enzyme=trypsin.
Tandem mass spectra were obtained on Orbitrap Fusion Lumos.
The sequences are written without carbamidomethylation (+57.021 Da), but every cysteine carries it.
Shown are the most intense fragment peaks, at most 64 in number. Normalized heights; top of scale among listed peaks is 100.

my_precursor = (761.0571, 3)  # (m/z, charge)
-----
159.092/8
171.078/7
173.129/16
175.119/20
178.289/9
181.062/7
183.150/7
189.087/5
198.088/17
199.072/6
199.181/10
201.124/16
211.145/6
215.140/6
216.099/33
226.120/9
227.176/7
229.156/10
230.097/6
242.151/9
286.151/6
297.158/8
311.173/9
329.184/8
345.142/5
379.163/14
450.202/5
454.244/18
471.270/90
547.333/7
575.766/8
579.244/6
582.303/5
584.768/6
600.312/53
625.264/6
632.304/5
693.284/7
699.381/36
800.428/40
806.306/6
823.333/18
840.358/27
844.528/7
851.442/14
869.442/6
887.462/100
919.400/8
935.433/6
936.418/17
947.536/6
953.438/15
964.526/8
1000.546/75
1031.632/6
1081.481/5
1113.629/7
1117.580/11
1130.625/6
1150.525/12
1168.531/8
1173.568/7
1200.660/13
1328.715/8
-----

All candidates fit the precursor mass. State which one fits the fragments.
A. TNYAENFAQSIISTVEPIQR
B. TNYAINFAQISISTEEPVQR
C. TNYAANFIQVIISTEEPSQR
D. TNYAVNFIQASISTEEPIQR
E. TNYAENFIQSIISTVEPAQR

E. Matched b and y fragment ions: 7 for A, 4 for B, 4 for C, 4 for D and 18 for E.

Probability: 0.99
Annotated peaks: 175.119 -> y1, 471.270 -> y4, 600.312 -> y5, 699.381 -> y6, 800.428 -> y7, 887.462 -> y8, 1000.546 -> y9, 1113.629 -> y10, 1200.660 -> y11, 1328.715 -> y12, 216.099 -> b2, 379.163 -> b3, 450.202 -> b4, 579.244 -> b5, 693.284 -> b6, 840.358 -> b7, 953.438 -> b8, 1168.531 -> b10, 286.151 -> y2-NH3, 454.244 -> y4-NH3, 582.303 -> y5-H2O, 198.088 -> b2-H2O, 199.072 -> b2-NH3, 823.333 -> b7-NH3, 935.433 -> b8-H2O, 936.418 -> b8-NH3, 1150.525 -> b10-H2O, 171.078 -> internal-ST-H2O, 173.129 -> internal-SI-CO, 189.087 -> internal-ST, 199.181 -> internal-II-CO, 201.124 -> internal-SI, 227.176 -> internal-II, 242.151 -> internal-IQ, 297.158 -> internal-PAQ, 311.173 -> internal-IQS-H2O, 329.184 -> internal-IQS